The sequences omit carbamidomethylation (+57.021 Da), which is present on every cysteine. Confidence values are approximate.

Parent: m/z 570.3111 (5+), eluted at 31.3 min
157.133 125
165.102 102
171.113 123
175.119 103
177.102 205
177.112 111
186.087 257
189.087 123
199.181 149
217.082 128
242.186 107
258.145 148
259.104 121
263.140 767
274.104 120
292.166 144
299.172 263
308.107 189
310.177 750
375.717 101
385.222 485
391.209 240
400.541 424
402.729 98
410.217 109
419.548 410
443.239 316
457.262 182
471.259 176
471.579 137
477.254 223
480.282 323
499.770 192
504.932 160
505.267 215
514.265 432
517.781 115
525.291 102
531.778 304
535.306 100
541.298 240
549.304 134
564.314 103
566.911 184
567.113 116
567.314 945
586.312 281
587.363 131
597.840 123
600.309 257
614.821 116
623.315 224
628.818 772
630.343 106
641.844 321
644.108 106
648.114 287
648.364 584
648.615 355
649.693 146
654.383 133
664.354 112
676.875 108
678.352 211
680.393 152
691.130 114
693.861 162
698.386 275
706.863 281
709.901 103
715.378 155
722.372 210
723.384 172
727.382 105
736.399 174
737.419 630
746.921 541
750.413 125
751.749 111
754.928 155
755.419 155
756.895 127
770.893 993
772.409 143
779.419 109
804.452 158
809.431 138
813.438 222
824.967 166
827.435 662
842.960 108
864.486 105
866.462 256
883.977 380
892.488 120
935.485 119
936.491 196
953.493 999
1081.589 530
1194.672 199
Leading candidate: SGNPKFRGFAHGVGQIIKSEGISGIYK
Est. probability: 0.99
Modifications: none
Molecular formula: C129H203N37O36
Theoretical neutral mass: 2846.5191 Da
Bond coverage: 16 of 26
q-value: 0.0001
From protein: Citrate transport protein (sea, Q7KSQ0)
Neutral mass: 2846.519 Da
Stretches of unproven order: S1-N3, P4-A10, G24-I25, Y26-K27
Peak annotations: internal GI (171.113) | internal GQ (186.087) | internal SE-28 (189.087) | internal SE (217.082) | internal IK (242.186) | internal GIS (258.145) | b3 (259.104) | internal SEG (274.104) | y2-18 (292.166) | internal GQI (299.172) | y2 (310.177) | b11^3+ (400.541) | b12^3+ (419.548) | b14^3+ (471.579) | y9^2+ (477.254) | y4 (480.282) | b15^3+ (514.265) | b10^2+ (531.778) | y10^2+ (541.298) | y5-18 (549.304) | precursor-17^5+ (566.911) | precursor-17^5+ isotope (567.113) | y5 (567.314) | y11^2+ (597.840) | b11^2+ (600.309) | b12^2+ (628.818) | y12^2+ (654.383) | b13^2+ (678.352) | y6 (680.393) | b14^2+ (706.863) | y13-17^2+ (709.901) | b21^3+ (723.384) | y7 (737.419) | y14^2+ (746.921) | b15^2+ (770.893) | y16^2+ (824.967) | b16^2+ (827.435) | y8 (866.462) | b17^2+ (883.977) | y9-18 (935.485) | y9 (953.493) | y10 (1081.589) | y11 (1194.672)

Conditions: This one is from Drosophila melanogaster. Recorded for this sample: material: ovary; genotype: transgenic Zucchini-TurboID; treatment: bait: Zucchini-TurboID; extract: streptavidin-enriched biotinylated peptides. Protein cleavage by trypsin. For these measurements the instrument was Orbitrap Eclipse and fragmentation was done by HCD.